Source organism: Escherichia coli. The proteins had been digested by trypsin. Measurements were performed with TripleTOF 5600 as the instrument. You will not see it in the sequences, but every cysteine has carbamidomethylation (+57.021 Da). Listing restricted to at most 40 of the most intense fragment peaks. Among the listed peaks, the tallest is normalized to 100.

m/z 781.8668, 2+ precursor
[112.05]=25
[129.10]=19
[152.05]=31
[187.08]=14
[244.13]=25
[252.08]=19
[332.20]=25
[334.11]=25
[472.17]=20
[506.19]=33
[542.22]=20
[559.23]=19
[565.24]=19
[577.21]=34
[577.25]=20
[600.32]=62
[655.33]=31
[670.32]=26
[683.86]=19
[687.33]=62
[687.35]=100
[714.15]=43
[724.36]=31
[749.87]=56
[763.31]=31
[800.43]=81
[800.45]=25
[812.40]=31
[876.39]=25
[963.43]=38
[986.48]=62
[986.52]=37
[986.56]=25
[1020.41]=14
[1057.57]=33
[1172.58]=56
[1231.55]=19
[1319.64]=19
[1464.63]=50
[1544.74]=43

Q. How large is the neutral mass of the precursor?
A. 1561.719 Da, i.e. (m/z − 1.00728) × 2.

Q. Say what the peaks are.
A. 687.35 [y7], 800.43 [y8], 600.32 [y6], 749.87 [precursor-CH4SO++], 1172.58 [y11], 963.43 [b8], 986.52 [y9], 1057.57 [y10], 506.19 [b4], 724.36 [y13++], 763.31 [b6], 812.40 [b7-CH4SO], 670.32 [y7-NH3], 244.13 [b2], 332.20 [y3], 876.39 [b7], 559.23 [b5-H2O], 1231.55 [b11], 1319.64 [y12]

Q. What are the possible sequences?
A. DKM(+15.99)DAWLSGPNANK
Confidence in the match: 0.98
Other candidates: none in contention

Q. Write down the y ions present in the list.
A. y3, y6, y7, y8, y9, y10, y11, y12 and y13.